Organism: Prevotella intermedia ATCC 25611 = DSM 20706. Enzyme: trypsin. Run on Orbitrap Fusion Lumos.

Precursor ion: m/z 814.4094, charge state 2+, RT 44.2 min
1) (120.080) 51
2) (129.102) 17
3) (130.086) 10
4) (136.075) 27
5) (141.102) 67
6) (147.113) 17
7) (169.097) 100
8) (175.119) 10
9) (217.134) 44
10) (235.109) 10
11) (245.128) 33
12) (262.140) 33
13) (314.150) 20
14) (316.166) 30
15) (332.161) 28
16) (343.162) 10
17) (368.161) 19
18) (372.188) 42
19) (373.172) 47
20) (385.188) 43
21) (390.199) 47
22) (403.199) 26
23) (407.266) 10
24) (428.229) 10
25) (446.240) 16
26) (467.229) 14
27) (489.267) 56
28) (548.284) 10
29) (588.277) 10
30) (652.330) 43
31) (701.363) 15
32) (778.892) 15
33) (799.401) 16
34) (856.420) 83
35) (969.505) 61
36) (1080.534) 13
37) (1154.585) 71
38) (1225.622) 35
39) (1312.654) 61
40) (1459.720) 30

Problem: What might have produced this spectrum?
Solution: APFSAGQLGFYVQDK
How sure: 99%

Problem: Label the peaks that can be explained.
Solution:
* 169.097 = b2
* 856.420 = y7
* 1154.585 = y10
* 141.102 = a2
* 1312.654 = y12
* 969.505 = y8
* 489.267 = y4
* 120.080 = Imm-F
* 390.199 = y3
* 373.172 = y3-NH3
* 217.134 = PF-CO internal
* 652.330 = y5
* 385.188 = b4-H2O
* 372.188 = y3-H2O
* 1225.622 = y11
* 245.128 = PF internal
* 262.140 = y2
* 1459.720 = y13
* 316.166 = b3
* 332.161 = PFS internal
* 136.075 = Imm-Y
* 403.199 = b4
* 314.150 = PFS-H2O internal
* 368.161 = GFY internal
* 147.113 = y1
* 129.102 = y1-H2O
* 799.401 = y6
* 446.240 = QLGF internal
* 778.892 = y14++
* 467.229 = GFYV internal
* 1080.534 = y9-NH3
* 588.277 = PFSAGQ internal
* 235.109 = FS internal
* 343.162 = VQD internal
* 130.086 = y1-NH3

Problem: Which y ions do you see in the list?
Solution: y1, y2, y3, y4, y5, y6, y7, y8, y10, y11, y12, y13 and y14.

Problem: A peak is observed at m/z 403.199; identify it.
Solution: Ion: b4. m/z: 403.199. Corresponds to the first 4 residues (APFS), charge 1+.

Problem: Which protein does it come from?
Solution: Cell envelope biogenesis protein OmpA (CTM62_09110, A0A2D3L8F9), residues 562 to 576 (shared; other genes: 9).

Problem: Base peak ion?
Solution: The signal at m/z 169.097 corresponds to b2, namely the first 2 residues (AP), charge 1+.